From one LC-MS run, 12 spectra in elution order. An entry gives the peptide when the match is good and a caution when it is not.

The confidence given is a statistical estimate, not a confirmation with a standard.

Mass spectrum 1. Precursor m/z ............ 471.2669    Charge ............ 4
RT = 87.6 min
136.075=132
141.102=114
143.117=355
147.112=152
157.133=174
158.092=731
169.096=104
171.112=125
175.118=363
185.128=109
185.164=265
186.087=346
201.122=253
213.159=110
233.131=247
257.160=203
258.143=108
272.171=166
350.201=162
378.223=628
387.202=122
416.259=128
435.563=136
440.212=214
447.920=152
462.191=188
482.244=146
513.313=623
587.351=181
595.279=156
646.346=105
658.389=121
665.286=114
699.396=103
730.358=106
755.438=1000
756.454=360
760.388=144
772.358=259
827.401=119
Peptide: LVKPEEN[+0.9840]HKPPVPLQR 50%
What each peak is:
136.075=132 "n/a"
141.102=114 "n/a"
143.117=355 "n/a"
147.112=152 "n/a"
157.133=174 "n/a"
158.092=731 "y1-NH3+"
169.096=104 "n/a"
171.112=125 "n/a"
175.118=363 "y1+"
185.128=109 "n/a"
185.164=265 "a2+"
186.087=346 "n/a"
201.122=253 "n/a"
213.159=110 "b2+"
233.131=247 "n/a"
257.160=203 "y4++"
258.143=108 "n/a"
272.171=166 "n/a"
350.201=162 "n/a"
378.223=628 "n/a"
387.202=122 "n/a"
416.259=128 "y3+"
435.563=136 "n/a"
440.212=214 "n/a"
447.920=152 "n/a"
462.191=188 "n/a"
482.244=146 "n/a"
513.313=623 "y4+"
587.351=181 "n/a"
595.279=156 "n/a"
646.346=105 "n/a"
658.389=121 "n/a"
665.286=114 "n/a"
699.396=103 "n/a"
730.358=106 "n/a"
755.438=1000 "n/a"
756.454=360 "n/a"
760.388=144 "n/a"
772.358=259 "n/a"
827.401=119 "n/a"

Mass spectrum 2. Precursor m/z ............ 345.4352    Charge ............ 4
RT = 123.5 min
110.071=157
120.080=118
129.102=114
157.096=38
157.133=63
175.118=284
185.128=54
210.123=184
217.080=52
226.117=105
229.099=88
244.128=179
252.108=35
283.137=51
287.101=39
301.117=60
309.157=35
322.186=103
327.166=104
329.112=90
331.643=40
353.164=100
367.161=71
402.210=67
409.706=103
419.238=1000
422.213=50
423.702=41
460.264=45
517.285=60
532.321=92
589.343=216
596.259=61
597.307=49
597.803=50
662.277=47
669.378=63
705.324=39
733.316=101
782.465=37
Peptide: LAC[+57.0215]NHLHIPFR selected as M+1 99%
What each peak is:
110.071=157 "H immonium"
120.080=118 "F immonium"
129.102=114 "n/a"
157.096=38 "n/a"
157.133=63 "a2+"
175.118=284 "y1+"
185.128=54 "b2+"
210.123=184 "y3++"
217.080=52 "n/a"
226.117=105 "n/a"
229.099=88 "n/a"
244.128=179 "n/a"
252.108=35 "internal NH"
283.137=51 "n/a"
287.101=39 "n/a"
301.117=60 "n/a"
309.157=35 "n/a"
322.186=103 "y2+"
327.166=104 "n/a"
329.112=90 "n/a"
331.643=40 "n/a"
353.164=100 "n/a"
367.161=71 "n/a"
402.210=67 "y3-NH3+"
409.706=103 "n/a"
419.238=1000 "y3+"
422.213=50 "y10+++"
423.702=41 "b7++"
460.264=45 "y7++"
517.285=60 "y8++"
532.321=92 "y4+"
589.343=216 "n/a"
596.259=61 "b5+"
597.307=49 "y9++"
597.803=50 "y9++ iso1"
662.277=47 "n/a"
669.378=63 "y5+"
705.324=39 "n/a"
733.316=101 "n/a"
782.465=37 "y6+"

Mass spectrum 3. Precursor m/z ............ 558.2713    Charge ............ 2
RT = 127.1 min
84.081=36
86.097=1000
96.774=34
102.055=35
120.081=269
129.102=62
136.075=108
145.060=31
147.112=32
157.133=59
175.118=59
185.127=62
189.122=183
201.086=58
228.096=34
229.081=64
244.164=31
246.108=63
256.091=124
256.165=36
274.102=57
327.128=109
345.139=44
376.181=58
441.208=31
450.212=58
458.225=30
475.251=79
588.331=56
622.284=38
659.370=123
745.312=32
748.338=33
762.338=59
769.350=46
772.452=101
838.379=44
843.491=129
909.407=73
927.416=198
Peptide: GSK[+57.0215]EYFSAIG 30% / GSKE[+57.0215]YFSAIG 5% / [+57.0215]-GSKEYFSAIG 5%
Localization is not certain.
What each peak is, taking the likeliest candidate:
84.081=36 "n/a"
86.097=1000 "L/I immonium"
96.774=34 "n/a"
102.055=35 "E immonium"
120.081=269 "F immonium"
129.102=62 "n/a"
136.075=108 "Y immonium"
145.060=31 "b2+"
147.112=32 "n/a"
157.133=59 "internal AI-CO"
175.118=59 "n/a"
185.127=62 "internal AI"
189.122=183 "y2+"
201.086=58 "n/a"
228.096=34 "n/a"
229.081=64 "n/a"
244.164=31 "n/a"
246.108=63 "n/a"
256.091=124 "n/a"
256.165=36 "n/a"
274.102=57 "n/a"
327.128=109 "n/a"
345.139=44 "n/a"
376.181=58 "b6-H2O++"
441.208=31 "b4-H2O+"
450.212=58 "n/a"
458.225=30 "n/a"
475.251=79 "n/a"
588.331=56 "n/a"
622.284=38 "b5+"
659.370=123 "n/a"
745.312=32 "n/a"
748.338=33 "n/a"
762.338=59 "n/a"
769.350=46 "b6+"
772.452=101 "n/a"
838.379=44 "b7-H2O+"
843.491=129 "n/a"
909.407=73 "b8-H2O+"
927.416=198 "b8+"

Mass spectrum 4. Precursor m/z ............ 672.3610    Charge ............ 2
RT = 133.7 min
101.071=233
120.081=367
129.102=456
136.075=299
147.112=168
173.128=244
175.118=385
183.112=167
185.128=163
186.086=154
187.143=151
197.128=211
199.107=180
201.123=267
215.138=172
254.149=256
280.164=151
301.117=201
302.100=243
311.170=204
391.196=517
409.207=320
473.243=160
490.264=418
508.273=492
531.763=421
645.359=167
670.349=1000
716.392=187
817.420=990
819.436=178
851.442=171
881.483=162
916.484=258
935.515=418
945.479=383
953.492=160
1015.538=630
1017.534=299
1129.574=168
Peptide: EPVTVFPATPER selected as M+1 70%
What each peak is:
101.071=233 "n/a"
120.081=367 "F immonium"
129.102=456 "n/a"
136.075=299 "n/a"
147.112=168 "n/a"
173.128=244 "n/a"
175.118=385 "y1+"
183.112=167 "n/a"
185.128=163 "n/a"
186.086=154 "n/a"
187.143=151 "n/a"
197.128=211 "n/a"
199.107=180 "a2+"
201.123=267 "n/a"
215.138=172 "n/a"
254.149=256 "n/a"
280.164=151 "n/a"
301.117=201 "n/a"
302.100=243 "n/a"
311.170=204 "n/a"
391.196=517 "n/a"
409.207=320 "y7++"
473.243=160 "n/a"
490.264=418 "n/a"
508.273=492 "b5-H2O+"
531.763=421 "n/a"
645.359=167 "n/a"
670.349=1000 "y6+"
716.392=187 "n/a"
817.420=990 "y7+"
819.436=178 "n/a"
851.442=171 "n/a"
881.483=162 "n/a"
916.484=258 "y8+"
935.515=418 "n/a"
945.479=383 "n/a"
953.492=160 "n/a"
1015.538=630 "n/a"
1017.534=299 "y9+"
1129.574=168 "n/a"

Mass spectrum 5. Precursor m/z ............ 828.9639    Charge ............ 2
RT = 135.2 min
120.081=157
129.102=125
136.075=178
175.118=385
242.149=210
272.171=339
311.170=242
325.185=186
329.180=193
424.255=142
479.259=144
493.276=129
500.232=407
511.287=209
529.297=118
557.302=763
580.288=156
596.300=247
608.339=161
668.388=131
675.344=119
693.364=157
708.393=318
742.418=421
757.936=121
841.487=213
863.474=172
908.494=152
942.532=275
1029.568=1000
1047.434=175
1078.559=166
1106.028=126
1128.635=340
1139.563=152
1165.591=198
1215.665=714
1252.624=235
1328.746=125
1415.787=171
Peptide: AAVSLSVSTVK[+57.0215]PLGDR 90%
What each peak is:
120.081=157 "n/a"
129.102=125 "n/a"
136.075=178 "n/a"
175.118=385 "y1+"
242.149=210 "b3+"
272.171=339 "n/a"
311.170=242 "b4-H2O+"
325.185=186 "n/a"
329.180=193 "b4+"
424.255=142 "b5-H2O+"
479.259=144 "n/a"
493.276=129 "n/a"
500.232=407 "n/a"
511.287=209 "b6-H2O+"
529.297=118 "b6+"
557.302=763 "y5+"
580.288=156 "n/a"
596.300=247 "n/a"
608.339=161 "y11++"
668.388=131 "n/a"
675.344=119 "n/a"
693.364=157 "n/a"
708.393=318 "y13++"
742.418=421 "y6+"
757.936=121 "n/a"
841.487=213 "y7+"
863.474=172 "n/a"
908.494=152 "n/a"
942.532=275 "y8+"
1029.568=1000 "y9+"
1047.434=175 "n/a"
1078.559=166 "n/a"
1106.028=126 "n/a"
1128.635=340 "y10+"
1139.563=152 "n/a"
1165.591=198 "n/a"
1215.665=714 "y11+"
1252.624=235 "n/a"
1328.746=125 "y12+"
1415.787=171 "y13+"

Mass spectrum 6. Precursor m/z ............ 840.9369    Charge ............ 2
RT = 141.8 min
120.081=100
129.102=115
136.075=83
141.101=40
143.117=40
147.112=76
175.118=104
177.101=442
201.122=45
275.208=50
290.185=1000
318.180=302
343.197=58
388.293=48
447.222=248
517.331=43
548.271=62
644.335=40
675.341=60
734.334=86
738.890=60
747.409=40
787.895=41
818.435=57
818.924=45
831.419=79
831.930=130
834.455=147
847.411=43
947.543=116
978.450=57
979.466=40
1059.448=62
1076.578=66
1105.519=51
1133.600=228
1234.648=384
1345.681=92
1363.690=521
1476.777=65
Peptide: [+57.0215]-FLETGELSTEELKK 85%
What each peak is:
120.081=100 "F immonium"
129.102=115 "y1-H2O+"
136.075=83 "n/a"
141.101=40 "n/a"
143.117=40 "n/a"
147.112=76 "y1+"
175.118=104 "n/a"
177.101=442 "a1+"
201.122=45 "internal LS"
275.208=50 "y2+"
290.185=1000 "a2+"
318.180=302 "b2+"
343.197=58 "n/a"
388.293=48 "y3+"
447.222=248 "b3+"
517.331=43 "y4+"
548.271=62 "b4+"
644.335=40 "n/a"
675.341=60 "n/a"
734.334=86 "b6+"
738.890=60 "y13++"
747.409=40 "n/a"
787.895=41 "n/a"
818.435=57 "n/a"
818.924=45 "n/a"
831.419=79 "n/a"
831.930=130 "prec-H2O++"
834.455=147 "y7+"
847.411=43 "b7+"
947.543=116 "y8+"
978.450=57 "n/a"
979.466=40 "n/a"
1059.448=62 "n/a"
1076.578=66 "y9+"
1105.519=51 "n/a"
1133.600=228 "y10+"
1234.648=384 "y11+"
1345.681=92 "y12-H2O+"
1363.690=521 "y12+"
1476.777=65 "y13+"

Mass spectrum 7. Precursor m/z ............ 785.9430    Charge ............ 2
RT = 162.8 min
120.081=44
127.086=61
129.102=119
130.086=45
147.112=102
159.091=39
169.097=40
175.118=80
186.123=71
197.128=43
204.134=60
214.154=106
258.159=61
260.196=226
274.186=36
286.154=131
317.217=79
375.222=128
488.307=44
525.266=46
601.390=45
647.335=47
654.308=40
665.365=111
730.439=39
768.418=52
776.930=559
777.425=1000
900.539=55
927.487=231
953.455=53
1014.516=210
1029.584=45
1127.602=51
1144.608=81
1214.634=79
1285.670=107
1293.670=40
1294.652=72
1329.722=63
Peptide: QIK[+57.0215]DEGIELIDLK 40%
What each peak is:
120.081=44 "n/a"
127.086=61 "n/a"
129.102=119 "y1-H2O+"
130.086=45 "y1-NH3+"
147.112=102 "y1+"
159.091=39 "n/a"
169.097=40 "n/a"
175.118=80 "n/a"
186.123=71 "n/a"
197.128=43 "n/a"
204.134=60 "n/a"
214.154=106 "a2+"
258.159=61 "n/a"
260.196=226 "y2+"
274.186=36 "n/a"
286.154=131 "n/a"
317.217=79 "n/a"
375.222=128 "y3+"
488.307=44 "y4+"
525.266=46 "b4-NH3+"
601.390=45 "y5+"
647.335=47 "b11-H2O++"
654.308=40 "b5-NH3+"
665.365=111 "y11++"
730.439=39 "y6+"
768.418=52 "n/a"
776.930=559 "prec-H2O++"
777.425=1000 "prec-NH3++"
900.539=55 "y8+"
927.487=231 "n/a"
953.455=53 "b8-NH3+"
1014.516=210 "n/a"
1029.584=45 "y9+"
1127.602=51 "n/a"
1144.608=81 "y10+"
1214.634=79 "n/a"
1285.670=107 "n/a"
1293.670=40 "b11-H2O+"
1294.652=72 "b11-NH3+"
1329.722=63 "y11+"

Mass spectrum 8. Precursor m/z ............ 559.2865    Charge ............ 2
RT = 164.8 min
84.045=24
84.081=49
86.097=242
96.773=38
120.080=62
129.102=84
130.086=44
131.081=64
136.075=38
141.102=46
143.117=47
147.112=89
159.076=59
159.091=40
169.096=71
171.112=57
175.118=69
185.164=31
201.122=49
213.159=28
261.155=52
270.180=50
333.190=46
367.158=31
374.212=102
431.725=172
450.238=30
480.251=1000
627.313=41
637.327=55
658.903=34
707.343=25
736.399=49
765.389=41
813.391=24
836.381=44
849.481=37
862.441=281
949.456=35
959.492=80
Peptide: PAIEAADAMTK 75%
What each peak is:
84.045=24 "E-H2O immonium"
84.081=49 "K-NH3 immonium"
86.097=242 "L/I immonium"
96.773=38 "n/a"
120.080=62 "n/a"
129.102=84 "y1-H2O+"
130.086=44 "y1-NH3+"
131.081=64 "n/a"
136.075=38 "n/a"
141.102=46 "a2+"
143.117=47 "n/a"
147.112=89 "y1+"
159.076=59 "n/a"
159.091=40 "n/a"
169.096=71 "b2+"
171.112=57 "n/a"
175.118=69 "n/a"
185.164=31 "n/a"
201.122=49 "n/a"
213.159=28 "n/a"
261.155=52 "n/a"
270.180=50 "n/a"
333.190=46 "n/a"
367.158=31 "n/a"
374.212=102 "n/a"
431.725=172 "n/a"
450.238=30 "y4+"
480.251=1000 "n/a"
627.313=41 "n/a"
637.327=55 "n/a"
658.903=34 "n/a"
707.343=25 "y7+"
736.399=49 "n/a"
765.389=41 "n/a"
813.391=24 "n/a"
836.381=44 "y8+"
849.481=37 "n/a"
862.441=281 "n/a"
949.456=35 "y9+"
959.492=80 "n/a"

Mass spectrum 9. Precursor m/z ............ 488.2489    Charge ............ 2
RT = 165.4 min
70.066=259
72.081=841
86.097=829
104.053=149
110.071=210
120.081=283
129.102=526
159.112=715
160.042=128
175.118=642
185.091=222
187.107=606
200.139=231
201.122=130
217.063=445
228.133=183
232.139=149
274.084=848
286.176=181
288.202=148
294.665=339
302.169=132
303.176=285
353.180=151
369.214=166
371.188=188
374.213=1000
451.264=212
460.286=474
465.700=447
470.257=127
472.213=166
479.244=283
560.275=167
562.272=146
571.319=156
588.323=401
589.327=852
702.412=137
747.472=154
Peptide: [+27.9949]-MGGLETAIR 90%
What each peak is:
70.066=259 "n/a"
72.081=841 "n/a"
86.097=829 "L/I immonium"
104.053=149 "M immonium"
110.071=210 "n/a"
120.081=283 "n/a"
129.102=526 "n/a"
159.112=715 "n/a"
160.042=128 "b1+"
175.118=642 "y1+"
185.091=222 "n/a"
187.107=606 "n/a"
200.139=231 "n/a"
201.122=130 "n/a"
217.063=445 "b2+"
228.133=183 "internal GGL"
232.139=149 "n/a"
274.084=848 "b3+"
286.176=181 "internal TAI"
288.202=148 "y2+"
294.665=339 "n/a"
302.169=132 "n/a"
303.176=285 "n/a"
353.180=151 "n/a"
369.214=166 "n/a"
371.188=188 "n/a"
374.213=1000 "n/a"
451.264=212 "n/a"
460.286=474 "y4+"
465.700=447 "n/a"
470.257=127 "n/a"
472.213=166 "n/a"
479.244=283 "prec-H2O++"
560.275=167 "n/a"
562.272=146 "n/a"
571.319=156 "y5-H2O+"
588.323=401 "n/a"
589.327=852 "y5+"
702.412=137 "y6+"
747.472=154 "n/a"

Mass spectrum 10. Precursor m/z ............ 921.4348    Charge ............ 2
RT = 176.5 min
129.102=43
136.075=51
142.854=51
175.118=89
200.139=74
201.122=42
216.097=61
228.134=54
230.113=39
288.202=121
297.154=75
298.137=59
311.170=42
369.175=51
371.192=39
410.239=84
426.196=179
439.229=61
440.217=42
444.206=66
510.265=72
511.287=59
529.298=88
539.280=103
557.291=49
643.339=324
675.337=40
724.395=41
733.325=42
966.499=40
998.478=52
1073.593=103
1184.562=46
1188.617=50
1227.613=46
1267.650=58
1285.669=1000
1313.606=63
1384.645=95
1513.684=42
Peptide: GASLEAEW[+31.9898]NQTLATYR 90%
What each peak is:
129.102=43 "n/a"
136.075=51 "Y immonium"
142.854=51 "n/a"
175.118=89 "y1+"
200.139=74 "n/a"
201.122=42 "n/a"
216.097=61 "b3+"
228.134=54 "n/a"
230.113=39 "n/a"
288.202=121 "n/a"
297.154=75 "n/a"
298.137=59 "n/a"
311.170=42 "b4-H2O+"
369.175=51 "n/a"
371.192=39 "n/a"
410.239=84 "n/a"
426.196=179 "n/a"
439.229=61 "y3+"
440.217=42 "b5-H2O+"
444.206=66 "n/a"
510.265=72 "y4+"
511.287=59 "n/a"
529.298=88 "n/a"
539.280=103 "n/a"
557.291=49 "n/a"
643.339=324 "n/a"
675.337=40 "n/a"
724.395=41 "y6+"
733.325=42 "n/a"
966.499=40 "y8+"
998.478=52 "n/a"
1073.593=103 "n/a"
1184.562=46 "y9+"
1188.617=50 "n/a"
1227.613=46 "n/a"
1267.650=58 "n/a"
1285.669=1000 "n/a"
1313.606=63 "y10+"
1384.645=95 "y11+"
1513.684=42 "y12+"

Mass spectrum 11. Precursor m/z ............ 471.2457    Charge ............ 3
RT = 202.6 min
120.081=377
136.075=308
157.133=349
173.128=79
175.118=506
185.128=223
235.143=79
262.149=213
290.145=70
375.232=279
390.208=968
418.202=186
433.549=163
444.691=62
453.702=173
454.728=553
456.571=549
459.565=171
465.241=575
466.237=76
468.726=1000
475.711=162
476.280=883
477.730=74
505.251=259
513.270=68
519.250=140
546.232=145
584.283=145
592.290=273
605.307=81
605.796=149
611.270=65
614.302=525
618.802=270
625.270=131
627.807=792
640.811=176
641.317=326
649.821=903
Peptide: IALFNPIETISR with a calcium ion in place of two protons (+37.947 Da); the site is not settled 90%
What each peak is:
120.081=377 "F immonium"
136.075=308 "n/a"
157.133=349 "a2+"
173.128=79 "n/a"
175.118=506 "y1+"
185.128=223 "b2+"
235.143=79 "n/a"
262.149=213 "y2+"
290.145=70 "n/a"
375.232=279 "y3+"
390.208=968 "n/a"
418.202=186 "y7-H2O++"
433.549=163 "y11+++"
444.691=62 "n/a"
453.702=173 "n/a"
454.728=553 "n/a"
456.571=549 "n/a"
459.565=171 "n/a"
465.241=575 "prec-H2O+++"
466.237=76 "n/a"
468.726=1000 "n/a"
475.711=162 "y8-NH3++"
476.280=883 "y4+"
477.730=74 "n/a"
505.251=259 "n/a"
513.270=68 "n/a"
519.250=140 "n/a"
546.232=145 "n/a"
584.283=145 "n/a"
592.290=273 "n/a"
605.307=81 "n/a"
605.796=149 "n/a"
611.270=65 "n/a"
614.302=525 "y10++"
618.802=270 "n/a"
625.270=131 "n/a"
627.807=792 "n/a"
640.811=176 "y11-H2O++"
641.317=326 "n/a"
649.821=903 "y11++"

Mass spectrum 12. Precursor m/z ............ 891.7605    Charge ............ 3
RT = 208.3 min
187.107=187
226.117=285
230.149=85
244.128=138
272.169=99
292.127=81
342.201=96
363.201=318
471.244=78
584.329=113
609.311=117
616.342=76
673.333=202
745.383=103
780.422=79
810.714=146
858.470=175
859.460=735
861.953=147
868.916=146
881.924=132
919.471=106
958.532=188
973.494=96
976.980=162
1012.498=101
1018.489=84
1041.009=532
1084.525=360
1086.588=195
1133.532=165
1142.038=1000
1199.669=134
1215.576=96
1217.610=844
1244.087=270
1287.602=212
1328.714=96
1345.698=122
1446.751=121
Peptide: VSGFN[+0.9840]SGADDYLTKPFDLEELQAR 99%
What each peak is:
187.107=187 "b2+"
226.117=285 "b3-H2O+"
230.149=85 "internal TK"
244.128=138 "b3+"
272.169=99 "n/a"
292.127=81 "internal SGF"
342.201=96 "n/a"
363.201=318 "n/a"
471.244=78 "n/a"
584.329=113 "n/a"
609.311=117 "y10++"
616.342=76 "y5+"
673.333=202 "n/a"
745.383=103 "y6+"
780.422=79 "y13++"
810.714=146 "y21+++"
858.470=175 "y7+"
859.460=735 "n/a"
861.953=147 "y14++"
868.916=146 "n/a"
881.924=132 "n/a"
919.471=106 "y15++"
958.532=188 "n/a"
973.494=96 "y8+"
976.980=162 "y16++"
1012.498=101 "y17++"
1018.489=84 "n/a"
1041.009=532 "y18++"
1084.525=360 "y19++"
1086.588=195 "n/a"
1133.532=165 "y20-NH3++"
1142.038=1000 "y20++"
1199.669=134 "n/a"
1215.576=96 "y21++"
1217.610=844 "y10+"
1244.087=270 "y22++"
1287.602=212 "y23++"
1328.714=96 "n/a"
1345.698=122 "y11+"
1446.751=121 "y12+"

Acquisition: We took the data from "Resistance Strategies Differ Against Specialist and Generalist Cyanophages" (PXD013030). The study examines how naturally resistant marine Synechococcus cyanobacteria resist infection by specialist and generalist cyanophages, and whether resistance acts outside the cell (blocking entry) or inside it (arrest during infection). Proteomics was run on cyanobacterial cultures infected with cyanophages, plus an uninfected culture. Conditions of this sample: organism: Synechococcus; treatment: cyanophage infection. The protein sample was treated with trypsin for digestion. For these measurements the instrument was Q Exactive and fragmentation was done by HCD.